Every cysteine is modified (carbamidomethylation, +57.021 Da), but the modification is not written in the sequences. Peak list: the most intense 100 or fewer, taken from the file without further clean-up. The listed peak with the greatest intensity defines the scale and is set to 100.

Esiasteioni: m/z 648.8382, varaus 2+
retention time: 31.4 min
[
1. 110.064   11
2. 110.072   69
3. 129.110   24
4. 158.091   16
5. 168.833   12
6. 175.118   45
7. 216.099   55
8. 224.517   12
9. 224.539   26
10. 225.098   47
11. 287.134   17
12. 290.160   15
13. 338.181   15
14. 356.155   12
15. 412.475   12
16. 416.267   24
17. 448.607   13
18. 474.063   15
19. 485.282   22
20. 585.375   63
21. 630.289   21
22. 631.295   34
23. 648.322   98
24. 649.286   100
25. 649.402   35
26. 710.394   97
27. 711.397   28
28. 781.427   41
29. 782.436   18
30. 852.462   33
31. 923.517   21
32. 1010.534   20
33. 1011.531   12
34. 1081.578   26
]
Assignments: 175.118 [y1], 485.282 [y5], 710.394 [y7], 781.427 [y8], 852.462 [y9], 923.517 [y10], 1010.534 [y11], 1081.578 [y12], 216.099 [b2], 287.134 [b3], 158.091 [y1-NH3], 356.155 [b4-H2O], 711.397 [y7 isotope], 782.436 [y8 isotope], 1011.531 [y11 isotope]
Hits:
1) SQASAAAPQPAAAR	99%
Calculated mass: 1295.6582 Da
Precursor error: +2.8 ppm
Backbone bonds with an ion: 8 of 13
Protein: Rabphilin-3A (RPH3A, Q9Y2J0)
Observed mass: 1295.662 Da
Specificity: one end was not made by the enzyme
Residues the ladder does not order: S1-Q2, P8-Q9, P10-A13

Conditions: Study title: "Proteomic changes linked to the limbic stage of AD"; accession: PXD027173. Source organism: Homo sapiens. Proteolysis: trypsin. Acquisition details: instrument Q Exactive HF, fragmentation HCD.